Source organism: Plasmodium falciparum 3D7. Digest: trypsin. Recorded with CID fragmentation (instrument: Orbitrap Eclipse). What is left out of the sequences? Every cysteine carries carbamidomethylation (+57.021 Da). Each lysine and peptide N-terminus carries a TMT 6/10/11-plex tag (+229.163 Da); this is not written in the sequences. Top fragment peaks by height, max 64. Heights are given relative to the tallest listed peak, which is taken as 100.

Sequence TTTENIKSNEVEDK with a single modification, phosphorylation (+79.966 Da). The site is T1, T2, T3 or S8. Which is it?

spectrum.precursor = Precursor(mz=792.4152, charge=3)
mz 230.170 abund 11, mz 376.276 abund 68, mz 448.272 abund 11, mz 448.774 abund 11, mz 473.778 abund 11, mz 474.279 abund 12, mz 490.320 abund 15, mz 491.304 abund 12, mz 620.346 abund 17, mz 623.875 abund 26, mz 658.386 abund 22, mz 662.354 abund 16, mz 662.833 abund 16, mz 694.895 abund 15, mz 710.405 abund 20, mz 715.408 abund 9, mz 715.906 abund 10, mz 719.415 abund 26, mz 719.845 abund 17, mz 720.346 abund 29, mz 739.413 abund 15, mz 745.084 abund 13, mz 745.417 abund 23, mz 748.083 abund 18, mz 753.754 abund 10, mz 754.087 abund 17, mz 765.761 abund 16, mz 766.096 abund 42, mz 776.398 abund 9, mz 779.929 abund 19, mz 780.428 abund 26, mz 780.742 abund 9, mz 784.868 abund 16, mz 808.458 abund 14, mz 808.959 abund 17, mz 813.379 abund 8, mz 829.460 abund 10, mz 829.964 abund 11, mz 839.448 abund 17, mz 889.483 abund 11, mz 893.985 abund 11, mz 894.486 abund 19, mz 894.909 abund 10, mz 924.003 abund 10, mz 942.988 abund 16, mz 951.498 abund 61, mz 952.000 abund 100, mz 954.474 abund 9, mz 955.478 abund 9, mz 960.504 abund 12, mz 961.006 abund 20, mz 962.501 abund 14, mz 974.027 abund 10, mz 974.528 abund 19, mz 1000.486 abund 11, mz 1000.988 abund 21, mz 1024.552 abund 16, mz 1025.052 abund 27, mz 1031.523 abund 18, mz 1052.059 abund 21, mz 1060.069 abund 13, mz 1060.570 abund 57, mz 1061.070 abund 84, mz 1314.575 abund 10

It is on S8, making the peptide TTTENIKS[Phospho]NEVEDK. Ion evidence (b7++ at 623.875, b4+ at 662.354 and b6+ at 889.483) fits S8, not T3. The observation of b7++ at 623.875, b4+ at 662.354 and b6+ at 889.483 is consistent with S8 and inconsistent with T2. It is S8, and not T1, that fits b7++ at 623.875, b4+ at 662.354 and b6+ at 889.483.

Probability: 99%
Assigned peaks:
  376.276 y1+
  491.304 y2+
  620.346 y3+
  719.415 y4+
  962.501 y6+
  662.354 b4+
  776.398 b5+
  889.483 b6+
  623.875 b7++
  1000.486 b13++
  474.279 y2-NH3+
  1031.523 y7-H3PO4+
  694.895 y8-H3PO4++
  808.458 y10-H3PO4++
  974.027 y13-H3PO4++
  658.386 b8-H3PO4++
  715.408 b9-H3PO4++
  779.929 b10-H3PO4++
  829.460 b11-H3PO4++
  893.985 b12-H3PO4++
  951.498 b13-H3PO4++
  230.170 whole tag
  715.906 b9-H3PO4++ isotope
  780.428 b10-H3PO4++ isotope
  808.959 y10-H3PO4++ isotope
  829.964 b11-H3PO4++ isotope
  894.486 b12-H3PO4++ isotope
  952.000 b13-H3PO4++ isotope
  974.528 y13-H3PO4++ isotope
  1000.988 b13++ isotope